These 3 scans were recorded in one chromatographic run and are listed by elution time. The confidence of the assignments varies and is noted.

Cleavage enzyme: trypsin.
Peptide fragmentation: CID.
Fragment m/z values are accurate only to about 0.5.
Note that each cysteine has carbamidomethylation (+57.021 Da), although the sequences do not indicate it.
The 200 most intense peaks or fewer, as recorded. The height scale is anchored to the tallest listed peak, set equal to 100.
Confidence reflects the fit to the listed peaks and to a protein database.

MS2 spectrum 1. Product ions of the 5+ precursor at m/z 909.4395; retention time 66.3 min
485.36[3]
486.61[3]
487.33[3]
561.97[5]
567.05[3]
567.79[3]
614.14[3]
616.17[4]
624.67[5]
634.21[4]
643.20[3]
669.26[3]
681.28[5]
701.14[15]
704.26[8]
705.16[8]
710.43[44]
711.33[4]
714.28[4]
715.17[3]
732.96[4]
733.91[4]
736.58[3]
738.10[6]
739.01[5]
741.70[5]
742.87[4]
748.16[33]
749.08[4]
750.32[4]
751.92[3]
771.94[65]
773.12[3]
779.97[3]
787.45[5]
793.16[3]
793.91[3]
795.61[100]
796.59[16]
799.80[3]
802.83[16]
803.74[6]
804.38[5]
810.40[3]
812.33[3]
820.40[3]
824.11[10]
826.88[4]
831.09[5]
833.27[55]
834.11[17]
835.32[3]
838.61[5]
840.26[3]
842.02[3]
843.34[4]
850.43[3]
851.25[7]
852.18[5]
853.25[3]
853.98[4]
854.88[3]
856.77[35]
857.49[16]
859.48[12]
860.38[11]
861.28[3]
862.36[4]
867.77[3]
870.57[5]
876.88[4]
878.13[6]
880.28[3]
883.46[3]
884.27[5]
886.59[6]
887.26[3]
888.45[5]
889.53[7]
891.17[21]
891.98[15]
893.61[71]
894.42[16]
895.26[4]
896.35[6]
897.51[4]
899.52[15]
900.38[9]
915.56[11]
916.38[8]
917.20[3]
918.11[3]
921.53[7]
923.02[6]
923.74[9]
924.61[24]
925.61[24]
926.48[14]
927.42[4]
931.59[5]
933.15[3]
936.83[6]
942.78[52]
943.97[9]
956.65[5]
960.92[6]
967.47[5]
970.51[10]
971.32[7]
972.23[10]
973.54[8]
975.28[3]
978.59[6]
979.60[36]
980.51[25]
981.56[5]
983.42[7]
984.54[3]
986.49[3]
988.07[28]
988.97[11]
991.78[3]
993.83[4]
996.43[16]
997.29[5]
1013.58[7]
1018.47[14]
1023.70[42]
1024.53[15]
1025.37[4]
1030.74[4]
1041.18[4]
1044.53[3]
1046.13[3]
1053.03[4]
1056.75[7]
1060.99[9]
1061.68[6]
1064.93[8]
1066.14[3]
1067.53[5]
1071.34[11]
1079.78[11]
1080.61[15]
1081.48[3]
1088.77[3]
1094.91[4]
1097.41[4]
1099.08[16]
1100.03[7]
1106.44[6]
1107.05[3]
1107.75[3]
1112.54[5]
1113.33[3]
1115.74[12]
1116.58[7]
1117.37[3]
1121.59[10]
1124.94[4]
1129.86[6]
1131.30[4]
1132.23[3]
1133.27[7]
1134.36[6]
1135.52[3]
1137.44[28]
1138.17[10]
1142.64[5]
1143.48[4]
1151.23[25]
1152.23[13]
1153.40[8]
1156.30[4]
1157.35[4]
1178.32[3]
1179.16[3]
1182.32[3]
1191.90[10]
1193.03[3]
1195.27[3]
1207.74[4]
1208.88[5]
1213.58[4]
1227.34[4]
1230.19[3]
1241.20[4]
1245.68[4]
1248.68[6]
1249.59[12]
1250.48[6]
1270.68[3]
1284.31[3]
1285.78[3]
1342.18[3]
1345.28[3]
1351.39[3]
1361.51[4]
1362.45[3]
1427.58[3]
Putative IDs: {"RHEAFESDLAAHQDRVEHIAALAQELNELDYHEAASVNSR isolated at M+1": "weak, 55%", "RHEAFESDLAAHQDRVEHIAALAQ[Deamidated]ELNELDYHEAASVNSR": "very weak, 15%"}
Peak annotations, taking the likeliest candidate:
  833.27 y8
  970.51 y9 +H
  802.83 y14++
  859.48 y15++ +L
  1023.70 y18++ +AQE
  1115.74 y20++ +AL
  1151.23 y21++ +A
  979.60 y26+++
  857.49 b7
  972.23 b8 +D
  996.43 b17++
  1064.93 b18++ +H
  1121.59 b19++ +I
  771.94 b20+++ +A
  795.61 b21+++ +A
  1249.59 b22++ +L
  856.77 b23+++ +A
  942.78 b25+++ +QE
  1018.47 b27+++ +LN
  1099.08 b29+++ +EL
  1137.44 b30+++ +D
  834.11 y8 13C
  971.32 y9 13C

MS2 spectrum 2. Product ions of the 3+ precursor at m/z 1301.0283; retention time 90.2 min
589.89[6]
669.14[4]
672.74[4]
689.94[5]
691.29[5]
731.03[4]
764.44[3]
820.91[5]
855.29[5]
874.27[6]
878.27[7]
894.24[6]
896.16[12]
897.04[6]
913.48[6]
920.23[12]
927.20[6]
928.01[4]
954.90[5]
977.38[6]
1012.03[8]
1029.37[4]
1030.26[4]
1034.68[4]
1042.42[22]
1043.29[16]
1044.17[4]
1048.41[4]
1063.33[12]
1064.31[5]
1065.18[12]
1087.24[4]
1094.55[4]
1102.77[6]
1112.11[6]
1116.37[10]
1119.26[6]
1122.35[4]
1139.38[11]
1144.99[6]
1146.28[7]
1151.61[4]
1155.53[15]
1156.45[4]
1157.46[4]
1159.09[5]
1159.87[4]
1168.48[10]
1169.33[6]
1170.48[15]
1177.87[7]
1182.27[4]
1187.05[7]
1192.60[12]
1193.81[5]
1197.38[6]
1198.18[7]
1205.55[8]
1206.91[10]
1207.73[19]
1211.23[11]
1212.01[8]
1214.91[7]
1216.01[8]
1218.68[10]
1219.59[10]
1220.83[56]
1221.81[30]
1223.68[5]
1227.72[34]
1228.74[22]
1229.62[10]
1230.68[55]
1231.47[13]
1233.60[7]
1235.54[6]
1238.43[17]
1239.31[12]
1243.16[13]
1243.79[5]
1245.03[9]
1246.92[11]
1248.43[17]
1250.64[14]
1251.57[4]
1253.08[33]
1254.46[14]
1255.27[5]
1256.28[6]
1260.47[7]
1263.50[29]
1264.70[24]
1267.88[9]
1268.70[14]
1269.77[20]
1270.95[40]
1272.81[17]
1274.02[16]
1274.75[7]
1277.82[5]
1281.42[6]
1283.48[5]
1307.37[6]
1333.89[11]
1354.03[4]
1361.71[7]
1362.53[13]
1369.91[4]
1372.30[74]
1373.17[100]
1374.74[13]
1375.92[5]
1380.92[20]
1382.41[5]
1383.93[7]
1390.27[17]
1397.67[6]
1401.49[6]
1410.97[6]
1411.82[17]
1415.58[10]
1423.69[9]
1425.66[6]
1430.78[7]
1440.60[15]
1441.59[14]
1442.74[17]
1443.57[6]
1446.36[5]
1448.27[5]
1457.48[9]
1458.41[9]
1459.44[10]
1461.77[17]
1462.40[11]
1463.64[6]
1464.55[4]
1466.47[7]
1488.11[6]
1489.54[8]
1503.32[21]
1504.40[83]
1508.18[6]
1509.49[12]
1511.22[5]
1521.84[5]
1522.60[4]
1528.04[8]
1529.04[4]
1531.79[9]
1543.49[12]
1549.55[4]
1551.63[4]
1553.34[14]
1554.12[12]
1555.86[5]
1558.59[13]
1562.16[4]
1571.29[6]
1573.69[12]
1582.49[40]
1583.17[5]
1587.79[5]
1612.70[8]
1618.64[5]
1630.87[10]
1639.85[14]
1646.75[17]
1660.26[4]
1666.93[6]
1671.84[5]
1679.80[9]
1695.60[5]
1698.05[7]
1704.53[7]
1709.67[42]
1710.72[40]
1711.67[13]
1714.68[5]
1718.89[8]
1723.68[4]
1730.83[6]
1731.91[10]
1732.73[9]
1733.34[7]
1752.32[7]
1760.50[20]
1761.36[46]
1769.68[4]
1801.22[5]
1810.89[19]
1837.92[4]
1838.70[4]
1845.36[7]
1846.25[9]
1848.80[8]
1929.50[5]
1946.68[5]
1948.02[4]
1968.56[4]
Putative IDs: {"LPAVGGNEGVGQVIAVGSSVSALKPGDWVIPAN[Deamidated]AGLGTWR": "weak, 50%", "LPAVGGNEGVGQVIAVGSSVSALKPGDWVIPANAGLGTWR isolated at M+1": "very weak, 20%"}
Peak annotations, taking the likeliest candidate:
  920.23 y17++
  1012.03 y19++ +AL
  1192.60 y23++
  1220.83 y24++ +G
  1411.82 y28++
  1504.40 y30++ +GQ
  1582.49 y32++ +GV
  1646.75 y33++ +E
  1155.53 y35+++ +GN
  1761.36 y36++ +G
  1810.89 y37++ +V
  1461.77 b16
  1230.68 b27++
  1373.17 b29++ +WV
  1423.69 y13-H2O
  1362.53 y27++ or b15

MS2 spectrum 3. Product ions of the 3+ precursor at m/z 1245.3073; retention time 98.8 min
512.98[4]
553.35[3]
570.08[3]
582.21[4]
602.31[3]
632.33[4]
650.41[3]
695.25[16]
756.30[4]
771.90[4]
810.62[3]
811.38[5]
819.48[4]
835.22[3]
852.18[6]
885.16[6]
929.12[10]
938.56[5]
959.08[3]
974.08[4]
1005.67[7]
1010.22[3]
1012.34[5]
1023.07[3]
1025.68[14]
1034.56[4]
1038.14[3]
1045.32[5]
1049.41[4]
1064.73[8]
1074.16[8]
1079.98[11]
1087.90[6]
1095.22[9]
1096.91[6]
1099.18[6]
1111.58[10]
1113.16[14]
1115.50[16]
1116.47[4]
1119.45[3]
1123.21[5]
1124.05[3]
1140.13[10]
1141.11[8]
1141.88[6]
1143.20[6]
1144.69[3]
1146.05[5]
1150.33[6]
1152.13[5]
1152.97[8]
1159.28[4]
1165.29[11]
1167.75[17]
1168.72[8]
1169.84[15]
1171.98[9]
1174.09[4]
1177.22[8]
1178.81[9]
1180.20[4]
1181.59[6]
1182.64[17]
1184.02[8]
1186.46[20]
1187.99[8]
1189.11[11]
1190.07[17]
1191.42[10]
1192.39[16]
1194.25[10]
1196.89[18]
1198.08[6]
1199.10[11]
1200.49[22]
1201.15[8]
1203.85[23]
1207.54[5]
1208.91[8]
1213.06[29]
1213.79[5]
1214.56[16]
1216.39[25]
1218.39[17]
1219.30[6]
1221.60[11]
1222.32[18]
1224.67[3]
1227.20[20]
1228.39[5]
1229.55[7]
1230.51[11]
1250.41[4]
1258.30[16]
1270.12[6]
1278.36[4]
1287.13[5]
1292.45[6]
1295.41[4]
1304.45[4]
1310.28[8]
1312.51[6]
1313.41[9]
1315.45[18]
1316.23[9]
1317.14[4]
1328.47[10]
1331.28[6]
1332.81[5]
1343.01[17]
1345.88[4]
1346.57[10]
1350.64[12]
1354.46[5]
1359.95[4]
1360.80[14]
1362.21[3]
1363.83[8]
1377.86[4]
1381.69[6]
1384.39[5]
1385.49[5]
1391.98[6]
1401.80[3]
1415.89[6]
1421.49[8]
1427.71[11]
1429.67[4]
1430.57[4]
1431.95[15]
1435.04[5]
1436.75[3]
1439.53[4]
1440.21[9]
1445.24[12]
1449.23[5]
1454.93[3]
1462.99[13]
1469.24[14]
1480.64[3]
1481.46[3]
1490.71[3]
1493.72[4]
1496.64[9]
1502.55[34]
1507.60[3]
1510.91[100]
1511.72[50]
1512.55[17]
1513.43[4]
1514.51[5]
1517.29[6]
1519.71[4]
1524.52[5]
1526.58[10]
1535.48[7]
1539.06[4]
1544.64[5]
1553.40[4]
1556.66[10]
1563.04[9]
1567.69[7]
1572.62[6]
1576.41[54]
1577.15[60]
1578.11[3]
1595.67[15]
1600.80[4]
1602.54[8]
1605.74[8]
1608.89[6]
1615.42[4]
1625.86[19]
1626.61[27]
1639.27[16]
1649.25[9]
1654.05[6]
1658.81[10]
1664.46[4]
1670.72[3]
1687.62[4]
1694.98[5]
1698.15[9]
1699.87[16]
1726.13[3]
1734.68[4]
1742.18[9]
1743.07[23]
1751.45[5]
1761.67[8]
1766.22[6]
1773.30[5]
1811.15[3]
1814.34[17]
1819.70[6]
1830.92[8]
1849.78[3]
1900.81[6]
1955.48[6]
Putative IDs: {"TFSFVMPSLVDEIALDKDDLGLITSSQSAAYAISK isolated at M+1": "weak, 50%", "TFSFVMPSLVDEIALDKDDLGLITSSQ[Deamidated]SAAYAISK": "very weak, 10%"}
Peak annotations, taking the likeliest candidate:
  1025.68 y10
  1510.91 y29++
  1576.41 y30++ +M
  1625.86 y31++ +V
  1699.87 y32++ +F
  1743.07 y33++ +S
  582.21 b5
  1224.67 b11
  1577.15 b30++
  1658.81 b31++ +Y
  695.25 b6-H2O or y20+++
  1496.64 y15 or b28-H2O++